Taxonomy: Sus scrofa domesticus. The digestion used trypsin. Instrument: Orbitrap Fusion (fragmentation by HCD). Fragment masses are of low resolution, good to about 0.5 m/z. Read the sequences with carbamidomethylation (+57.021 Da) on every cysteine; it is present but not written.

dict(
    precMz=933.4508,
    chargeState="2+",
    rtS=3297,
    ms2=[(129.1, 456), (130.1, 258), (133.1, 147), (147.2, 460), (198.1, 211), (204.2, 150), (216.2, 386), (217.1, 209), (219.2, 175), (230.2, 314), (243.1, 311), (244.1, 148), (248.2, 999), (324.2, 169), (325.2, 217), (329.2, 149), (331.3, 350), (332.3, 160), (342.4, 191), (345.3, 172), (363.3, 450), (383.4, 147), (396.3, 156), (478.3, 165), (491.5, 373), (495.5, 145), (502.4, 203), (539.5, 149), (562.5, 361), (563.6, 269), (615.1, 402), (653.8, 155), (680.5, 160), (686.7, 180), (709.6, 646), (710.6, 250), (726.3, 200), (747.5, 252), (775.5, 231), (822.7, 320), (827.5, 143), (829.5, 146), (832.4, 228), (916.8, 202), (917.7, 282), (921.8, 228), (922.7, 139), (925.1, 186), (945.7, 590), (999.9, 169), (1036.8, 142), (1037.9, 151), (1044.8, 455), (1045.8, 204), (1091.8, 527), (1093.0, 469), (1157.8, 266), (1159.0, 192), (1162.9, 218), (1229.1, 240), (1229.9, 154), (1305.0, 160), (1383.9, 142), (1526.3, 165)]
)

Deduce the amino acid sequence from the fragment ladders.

The precursor is at m/z 933.4508, its charge is 2+, and its neutral mass is 1864.887 Da.

y fragments, read from the C-terminus, starting with one water and one proton (19.018):
y1 147.2: +128.2 = K/Q
y2 248.2: +101.0 = T
y3 363.3: +115.1 = D
y ion 491.5: +128.2 = tentatively K/Q, or A + G, order unknown
y ion 562.5: +71.0 = A
y ion 709.6: +147.1 = F
y ion 822.7: +113.1 = L/I
y ion 921.8: +99.1 = V
y ion 1091.8: +170.0 = tentatively A + V, or G + L/I, order unknown
y ion 1229.1: +137.3 = H
From: last y ion; to: whole peptide (MH+); difference: 636.8 = residues left unassigned

b ions in order from the N-terminus, measured from a proton (1.007):
b2 216.2: +215.2 = tentatively K/Q + S, or N + T, order unknown
b3 331.3: +115.1 = D
b4 478.3: +147.0 = F
b6 775.5: +297.2 = tentatively C(+57.02) + H, order unknown
b7 832.4: +56.9 = G
b8 945.7: +113.3 = L/I
b9 1044.8: +99.1 = V
b10 1157.8: +113.0 = L/I
b11 1305.0: +147.2 = F

Joining the ladders at b 478.3 and y 1229.1: 159.5 = C(+57.02)

Together the steps give (215.2 Da)DFCHGLVLFA(128.2 Da)DT(K/Q), with each open stretch written as its mass. Read L as L or I.

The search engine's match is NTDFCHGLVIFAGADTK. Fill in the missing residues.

Gap 215.2 -> NT (215.091)
Gap 128.2 -> GA (128.059)
Whole peptide: calculated 1864.878 Da, measured 1864.887.

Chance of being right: 99%
Fragment assignments:
ion	m/z
y1	147.2
b2-H2O	198.1
b2	216.2
y2	248.2
b3	331.3
y3-H2O	345.3
y3	363.3
b4	478.3
y5	491.5
y6	562.5
y12++	615.1
y7	709.6
y7 iso1	710.6
a6	747.5
b6	775.5
y8	822.7
b7	832.4
y9	921.8
y9 iso1	922.7
b8	945.7
b9	1044.8
b9 iso1	1045.8
y11	1091.8
b10	1157.8
b10 iso1	1159.0
y12	1229.1
y12 iso1	1229.9
b11	1305.0